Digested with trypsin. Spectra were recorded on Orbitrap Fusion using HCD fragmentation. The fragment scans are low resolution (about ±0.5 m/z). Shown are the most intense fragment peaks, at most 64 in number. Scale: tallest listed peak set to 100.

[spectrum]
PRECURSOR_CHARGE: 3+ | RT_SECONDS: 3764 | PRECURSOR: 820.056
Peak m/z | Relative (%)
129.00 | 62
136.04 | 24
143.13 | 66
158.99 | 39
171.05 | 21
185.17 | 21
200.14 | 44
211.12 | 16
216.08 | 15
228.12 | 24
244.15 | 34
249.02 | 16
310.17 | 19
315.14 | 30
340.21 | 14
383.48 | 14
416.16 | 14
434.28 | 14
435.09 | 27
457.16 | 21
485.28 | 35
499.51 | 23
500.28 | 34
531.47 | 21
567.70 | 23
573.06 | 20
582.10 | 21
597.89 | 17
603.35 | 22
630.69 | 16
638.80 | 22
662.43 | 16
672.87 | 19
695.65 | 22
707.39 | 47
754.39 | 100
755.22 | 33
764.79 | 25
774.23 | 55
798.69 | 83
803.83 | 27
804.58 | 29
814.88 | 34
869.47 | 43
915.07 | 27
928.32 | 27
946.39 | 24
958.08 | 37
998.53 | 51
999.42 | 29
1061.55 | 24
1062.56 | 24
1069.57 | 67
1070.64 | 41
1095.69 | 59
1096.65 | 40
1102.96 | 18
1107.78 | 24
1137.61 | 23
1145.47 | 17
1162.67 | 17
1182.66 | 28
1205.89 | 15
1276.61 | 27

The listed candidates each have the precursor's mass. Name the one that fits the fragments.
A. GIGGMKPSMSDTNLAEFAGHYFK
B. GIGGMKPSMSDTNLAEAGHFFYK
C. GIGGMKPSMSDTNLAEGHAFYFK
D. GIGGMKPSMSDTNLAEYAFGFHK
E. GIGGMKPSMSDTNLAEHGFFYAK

B.

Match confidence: 0.99
Assignments: 136.04 (imm Y) | 143.13 (a_2) | 171.05 (b_2) | 200.14 (a_3) | 228.12 (b_3) | 310.17 (y_2) | 416.16 (b_5) | 457.16 (y_3) | 531.47 (b_11^2) | 573.06 (b_12-18^2) | 582.10 (b_12^2) | 638.80 (b_13^2) | 695.65 (b_14^2) | 869.47 (y_7) | 928.32 (b_19^2) | 946.39 (b_10) | 958.08 (y_17^2) | 998.53 (y_8) | 999.42 (y_8 M+1) | 1061.55 (b_11) | 1069.57 (y_9) | 1070.64 (y_9 M+1) | 1162.67 (b_12) | 1182.66 (y_10) | 1276.61 (b_13)